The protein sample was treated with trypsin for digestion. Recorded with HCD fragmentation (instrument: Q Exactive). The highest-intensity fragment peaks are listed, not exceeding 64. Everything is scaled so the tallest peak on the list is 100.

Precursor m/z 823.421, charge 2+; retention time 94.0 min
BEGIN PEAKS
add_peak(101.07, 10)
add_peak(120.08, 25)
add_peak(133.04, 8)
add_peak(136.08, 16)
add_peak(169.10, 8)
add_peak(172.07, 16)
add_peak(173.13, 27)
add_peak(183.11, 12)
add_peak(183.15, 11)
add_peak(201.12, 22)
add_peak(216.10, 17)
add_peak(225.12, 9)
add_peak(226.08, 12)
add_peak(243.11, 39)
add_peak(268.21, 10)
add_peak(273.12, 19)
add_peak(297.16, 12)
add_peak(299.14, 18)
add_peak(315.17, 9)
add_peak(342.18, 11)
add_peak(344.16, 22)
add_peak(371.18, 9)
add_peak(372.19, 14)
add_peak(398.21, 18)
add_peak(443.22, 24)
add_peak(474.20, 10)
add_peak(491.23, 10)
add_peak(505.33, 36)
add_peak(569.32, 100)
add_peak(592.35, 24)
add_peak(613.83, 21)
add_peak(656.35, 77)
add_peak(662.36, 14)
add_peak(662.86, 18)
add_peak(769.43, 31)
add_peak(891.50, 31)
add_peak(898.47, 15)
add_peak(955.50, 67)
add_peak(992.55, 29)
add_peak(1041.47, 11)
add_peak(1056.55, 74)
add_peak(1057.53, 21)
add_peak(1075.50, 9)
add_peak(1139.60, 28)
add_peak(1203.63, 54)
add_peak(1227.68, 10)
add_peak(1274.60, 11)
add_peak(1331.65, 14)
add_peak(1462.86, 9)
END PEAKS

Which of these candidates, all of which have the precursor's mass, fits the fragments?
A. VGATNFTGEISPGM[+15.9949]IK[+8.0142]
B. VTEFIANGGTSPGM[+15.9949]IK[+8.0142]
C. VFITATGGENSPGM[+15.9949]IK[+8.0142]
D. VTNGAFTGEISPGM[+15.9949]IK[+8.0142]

Answer: D, VTNGAFTGEISPGM[+15.9949]IK[+8.0142]. Matches (b and y ions) = 9 for A, 4 for B, 3 for C and 13 for D.

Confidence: high, 98%
Labelled peaks:
mz,ion
120.08,imm. F
172.07,int. NG
173.13,a2
183.11,b2-H2O
201.12,b2
216.10,int. TN
243.11,int. NGA
268.21,y2
273.12,int. TNG
297.16,b3-H2O
315.17,b3
344.16,int. TNGA
372.19,b4
443.22,b5
569.32,y5
592.35,y6-CH4SO
656.35,y6
769.43,y7
898.47,y8
955.50,y9
992.55,y10-CH4SO
1056.55,y10
1203.63,y11
1331.65,y13